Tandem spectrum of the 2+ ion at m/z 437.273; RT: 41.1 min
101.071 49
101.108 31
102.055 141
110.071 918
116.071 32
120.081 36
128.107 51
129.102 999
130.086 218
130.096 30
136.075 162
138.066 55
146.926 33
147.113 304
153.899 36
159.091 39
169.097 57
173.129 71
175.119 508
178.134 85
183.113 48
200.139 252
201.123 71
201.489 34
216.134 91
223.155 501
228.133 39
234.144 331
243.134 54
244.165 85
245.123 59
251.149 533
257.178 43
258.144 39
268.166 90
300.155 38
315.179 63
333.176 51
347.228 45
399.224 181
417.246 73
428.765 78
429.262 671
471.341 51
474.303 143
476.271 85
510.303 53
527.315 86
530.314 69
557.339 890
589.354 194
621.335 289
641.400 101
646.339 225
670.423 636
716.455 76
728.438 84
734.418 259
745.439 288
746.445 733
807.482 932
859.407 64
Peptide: KGVLEISK 99%
Intensity explained: 25%
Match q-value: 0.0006
Precursor neutral mass: 872.531 Da
Stretches of unproven order: G2-V3
Assigned peaks: 129.102 y1-H2O; 234.144 y2; 147.113 y1; 745.439 y7; 130.086 y1-NH3; 589.354 y5; 399.224 int(GVLE); 102.055 immonium E; 216.134 y2-H2O; 268.166 b3-NH3; 527.315 b5; 476.271 y4; 169.097 b2-NH3; 347.228 y3; 101.108 a1

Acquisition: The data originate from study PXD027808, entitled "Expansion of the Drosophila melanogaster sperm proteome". Source organism: Drosophila melanogaster. Sample details: strain: w1118; material: sperm from seminal vesicles; time: 7 days old; medium: cornmeal medium. Proteins were digested with trypsin. Source instrument: Q Exactive.